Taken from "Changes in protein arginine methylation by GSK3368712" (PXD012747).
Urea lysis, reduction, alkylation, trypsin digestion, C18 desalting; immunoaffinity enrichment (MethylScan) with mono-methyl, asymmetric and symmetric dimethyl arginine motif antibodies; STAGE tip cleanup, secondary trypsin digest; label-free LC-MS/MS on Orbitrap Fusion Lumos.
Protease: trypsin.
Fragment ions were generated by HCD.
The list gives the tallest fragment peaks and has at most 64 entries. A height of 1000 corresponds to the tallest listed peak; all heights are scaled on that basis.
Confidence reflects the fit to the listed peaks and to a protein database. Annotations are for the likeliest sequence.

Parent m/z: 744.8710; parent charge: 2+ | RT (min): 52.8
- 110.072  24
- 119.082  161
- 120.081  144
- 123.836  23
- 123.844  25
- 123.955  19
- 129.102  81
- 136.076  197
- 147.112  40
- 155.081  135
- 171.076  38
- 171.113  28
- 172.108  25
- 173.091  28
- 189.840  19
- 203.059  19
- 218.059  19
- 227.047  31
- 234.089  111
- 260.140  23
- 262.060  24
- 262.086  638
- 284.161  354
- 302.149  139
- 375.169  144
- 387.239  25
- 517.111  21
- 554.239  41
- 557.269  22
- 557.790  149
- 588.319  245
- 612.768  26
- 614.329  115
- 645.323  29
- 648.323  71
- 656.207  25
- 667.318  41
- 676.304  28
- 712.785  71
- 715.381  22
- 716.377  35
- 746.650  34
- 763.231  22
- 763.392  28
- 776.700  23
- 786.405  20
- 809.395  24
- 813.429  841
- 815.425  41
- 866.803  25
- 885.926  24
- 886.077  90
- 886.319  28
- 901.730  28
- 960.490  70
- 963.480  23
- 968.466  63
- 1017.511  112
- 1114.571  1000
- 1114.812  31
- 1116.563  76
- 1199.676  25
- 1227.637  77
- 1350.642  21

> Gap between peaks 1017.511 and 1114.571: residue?
gap=97.060; residue=proline (P); residue mass=97.053

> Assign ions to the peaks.
1114.571 [y_11]; 813.429 [y_8]; 262.086 [b_2]; 588.319 [y_5]; 557.790 [y_11++]; 120.081 [immonium F]; 375.169 [b_3]; 302.149 [internal PGF]; 155.081 [internal PG]; 614.329 [y_12++]; 1017.511 [y_10]; 234.089 [a_2]; 129.102 [y_1-H2O]; 1227.637 [y_12]; 960.490 [y_9]; 554.239 [internal PGAPC[Carbamidomethyl]A]; 147.112 [y_1]; 716.377 [y_7]; 676.304 [b_6]

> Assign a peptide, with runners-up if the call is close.
TC[Carbamidomethyl]LPGFPGAPC[Carbamidomethyl]AIK
Est. probability: 0.99
Also possible: none close